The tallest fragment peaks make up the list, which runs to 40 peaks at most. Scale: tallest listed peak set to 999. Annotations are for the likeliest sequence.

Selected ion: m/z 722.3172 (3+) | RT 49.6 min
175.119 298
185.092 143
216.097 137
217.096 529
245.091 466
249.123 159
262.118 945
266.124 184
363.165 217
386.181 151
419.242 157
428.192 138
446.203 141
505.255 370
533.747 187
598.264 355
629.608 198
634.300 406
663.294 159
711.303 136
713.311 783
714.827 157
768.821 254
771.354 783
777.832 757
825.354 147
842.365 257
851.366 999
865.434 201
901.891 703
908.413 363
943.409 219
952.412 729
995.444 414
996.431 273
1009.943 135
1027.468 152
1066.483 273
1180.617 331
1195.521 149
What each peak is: y14++ = 851.366; b2 = 262.118; y12++ = 713.311; y6 = 771.354; y13++ = 777.832; y16++ = 952.412; y15++ = 901.891; b2-NH3 = 245.091; y8 = 995.444; y5 = 634.300; y4 = 505.255; y7 = 908.413; y10++ = 598.264; y1 = 175.119; y9 = 1066.483; y14-H2O++ = 842.365; y13-H2O++ = 768.821; y16-H2O++ = 943.409; b3 = 363.165; y9++ = 533.747; TF internal = 249.123; y6++ = 386.181; y10 = 1195.521; b4-H2O = 446.203; NT internal = 216.097
Best candidate: FNTTFETEEASHHEAC[+57.0215]VR (confident)
Modified residues: carbamidomethylation on C16; Formula: C91H133N27O33S; Species: Homo sapiens; Precursor neutral mass: 2163.930 Da

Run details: The sample is from Homo sapiens. Sample details: strain: K562; treatment: none (nuclear proteome); extract: nuclear extract, FASP digest; method: label-free, SAX fractionation; fraction: SAX pH 6. Tandem mass spectra were obtained by HCD.